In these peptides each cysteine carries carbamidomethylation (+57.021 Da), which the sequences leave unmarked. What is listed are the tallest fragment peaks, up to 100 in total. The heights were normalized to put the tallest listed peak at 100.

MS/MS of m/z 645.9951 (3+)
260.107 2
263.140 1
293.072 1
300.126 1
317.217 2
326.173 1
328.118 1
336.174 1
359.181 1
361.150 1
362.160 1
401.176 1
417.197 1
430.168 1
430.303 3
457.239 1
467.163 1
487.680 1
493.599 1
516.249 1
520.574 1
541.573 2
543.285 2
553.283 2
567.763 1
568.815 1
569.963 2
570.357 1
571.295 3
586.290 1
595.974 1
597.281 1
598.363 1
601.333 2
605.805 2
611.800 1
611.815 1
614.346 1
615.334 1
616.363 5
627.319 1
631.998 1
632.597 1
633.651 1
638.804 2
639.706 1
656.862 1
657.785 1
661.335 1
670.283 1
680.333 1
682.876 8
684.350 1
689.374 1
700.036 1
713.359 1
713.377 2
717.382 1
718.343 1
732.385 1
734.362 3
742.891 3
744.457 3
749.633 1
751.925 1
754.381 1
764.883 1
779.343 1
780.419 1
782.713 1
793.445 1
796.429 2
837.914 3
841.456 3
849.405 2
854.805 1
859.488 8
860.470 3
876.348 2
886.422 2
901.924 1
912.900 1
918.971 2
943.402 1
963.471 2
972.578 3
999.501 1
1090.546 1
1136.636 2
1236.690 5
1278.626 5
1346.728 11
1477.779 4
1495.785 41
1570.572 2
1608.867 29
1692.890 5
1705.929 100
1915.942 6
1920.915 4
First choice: DDPIMQTYIDKGELAVK
Certainty: near certain, 99%
Modified residues: none; Elemental formula: C85H138N20O29S; Theoretical neutral mass: 1934.9659 Da; Error: -1.3 ppm; Matched intensity: 64%; Bond coverage: 11 of 16; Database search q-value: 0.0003; Order not shown by the fragments: T7-Y8, G12-E13, A15-K17
Peak assignments:
317.22 → y3 +AVK
430.30 → y4 +L
616.36 → y6 +GE
744.46 → y7 +K
859.49 → y8 +D
972.58 → y9 +I
1236.69 → y11 +TY
682.88 → y12^2 +Q
1495.79 → y13 +M
1608.87 → y14 +I
1705.93 → y15 +P
328.12 → b3 +DDP
598.36 → y6-18
1346.73 → y12-18
1477.78 → y13-18
796.43 → y14-17^2
886.42 → b16-18^2
260.11 → int MQ
326.17 → int DPI
571.30 → int PIMQT

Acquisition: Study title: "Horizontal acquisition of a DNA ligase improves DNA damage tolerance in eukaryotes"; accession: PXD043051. The sample was taken from Adineta vaga. Bdelloid rotifer Adineta vaga was exposed to X-ray radiation and its soluble proteome was compared with non-irradiated animals at several times after irradiation. The aim was to find proteins induced by ionizing radiation, such as a horizontally acquired DNA ligase. Sample details: material: whole animal soluble protein extract. The enzyme used for digestion was trypsin. The experiment used timsTOF Pro as its mass spectrometer.